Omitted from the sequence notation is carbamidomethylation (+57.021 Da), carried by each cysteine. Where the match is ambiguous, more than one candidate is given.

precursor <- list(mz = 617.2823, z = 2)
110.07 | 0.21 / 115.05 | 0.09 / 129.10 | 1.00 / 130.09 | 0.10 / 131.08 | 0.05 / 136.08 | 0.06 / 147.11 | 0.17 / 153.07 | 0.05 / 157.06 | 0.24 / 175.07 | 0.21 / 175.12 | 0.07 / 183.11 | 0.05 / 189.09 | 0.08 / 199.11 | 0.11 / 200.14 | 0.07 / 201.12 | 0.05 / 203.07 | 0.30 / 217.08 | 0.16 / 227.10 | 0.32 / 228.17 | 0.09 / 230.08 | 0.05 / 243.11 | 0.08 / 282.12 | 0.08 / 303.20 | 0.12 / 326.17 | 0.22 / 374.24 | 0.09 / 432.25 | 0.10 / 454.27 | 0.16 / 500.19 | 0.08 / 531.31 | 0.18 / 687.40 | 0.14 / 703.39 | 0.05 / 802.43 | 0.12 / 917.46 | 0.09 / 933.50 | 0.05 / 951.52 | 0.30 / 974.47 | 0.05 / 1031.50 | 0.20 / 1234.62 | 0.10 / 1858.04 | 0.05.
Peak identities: y1 +K at 147.11, y3 +GV at 303.20, y4 +E at 432.25, y5 +V at 531.31, y7 +GV at 687.40, y8 +D at 802.43, y9 +D at 917.46, y10 +G at 974.47, y11 +G at 1031.50, b2 +SD at 203.07, y1-H2O at 129.10, y1-NH3 at 130.09, y2-H2O at 228.17, a2 at 175.07, int DGG at 230.08
Candidate peptides:
  SDGGDDGVVEGVK, 99%
PTMs: none | Elemental formula: C49H80N14O23 | Precursor mass error: -1.6 ppm | Explained intensity: 50% | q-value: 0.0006 | Species: Brachypodium distachyon | Specificity: one end was not made by the enzyme

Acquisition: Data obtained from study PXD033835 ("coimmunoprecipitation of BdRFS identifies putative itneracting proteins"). The sample originates from Brachypodium distachyon. Conditions of this sample: material: leaf; health: healthy; extract: co-immunoprecipitation eluate, in-gel trypsin digest. Digested with trypsin. The instrument in this experiment was Q Exactive HF. Peaks come from MaxQuant's processed lists, in which most multiply charged fragments are given as 1+.